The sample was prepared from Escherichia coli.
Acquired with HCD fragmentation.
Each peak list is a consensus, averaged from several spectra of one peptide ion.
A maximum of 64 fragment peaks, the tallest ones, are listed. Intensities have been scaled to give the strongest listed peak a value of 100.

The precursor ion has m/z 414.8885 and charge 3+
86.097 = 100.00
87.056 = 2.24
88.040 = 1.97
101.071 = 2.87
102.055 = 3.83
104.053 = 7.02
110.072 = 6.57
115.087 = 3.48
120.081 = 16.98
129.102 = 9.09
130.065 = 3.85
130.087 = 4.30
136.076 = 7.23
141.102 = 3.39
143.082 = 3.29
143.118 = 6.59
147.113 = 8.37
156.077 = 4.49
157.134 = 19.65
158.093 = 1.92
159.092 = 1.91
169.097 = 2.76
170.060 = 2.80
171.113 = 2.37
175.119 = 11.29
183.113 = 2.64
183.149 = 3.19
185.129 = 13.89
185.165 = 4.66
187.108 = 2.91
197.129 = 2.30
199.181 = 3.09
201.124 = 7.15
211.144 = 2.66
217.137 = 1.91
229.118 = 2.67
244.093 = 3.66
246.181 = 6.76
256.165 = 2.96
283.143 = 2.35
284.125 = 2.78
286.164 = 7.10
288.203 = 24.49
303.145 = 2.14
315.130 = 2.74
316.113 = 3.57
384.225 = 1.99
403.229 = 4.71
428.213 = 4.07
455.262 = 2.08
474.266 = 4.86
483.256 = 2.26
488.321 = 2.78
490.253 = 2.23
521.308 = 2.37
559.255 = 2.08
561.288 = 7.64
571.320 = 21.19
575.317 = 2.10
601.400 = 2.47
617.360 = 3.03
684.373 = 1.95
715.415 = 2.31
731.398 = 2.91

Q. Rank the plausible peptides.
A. LAAGDMIPADLR
Assignment confidence: 0.99

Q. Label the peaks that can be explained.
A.
m/z 86.097: imm. L/I
m/z 88.040: imm. D
m/z 104.053: imm. M
m/z 115.087: int. AA-CO
m/z 141.102: int. PA-CO
m/z 143.082: int. AA
m/z 157.134: a2
m/z 158.093: y1-NH3
m/z 169.097: int. PA
m/z 175.119: y1
m/z 183.149: int. IP-CO
m/z 185.129: b2
m/z 201.124: int. DL-CO
m/z 211.144: int. IP
m/z 229.118: int. DL
m/z 244.093: int. AGD
m/z 256.165: b3
m/z 284.125: int. PAD
m/z 286.164: y5 2+
m/z 288.203: y2
m/z 315.130: int. AAGD
m/z 403.229: y3
m/z 428.213: b5
m/z 474.266: y4
m/z 559.255: b6
m/z 571.320: y5

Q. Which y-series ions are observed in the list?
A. y1, y2, y3, y4 and y5.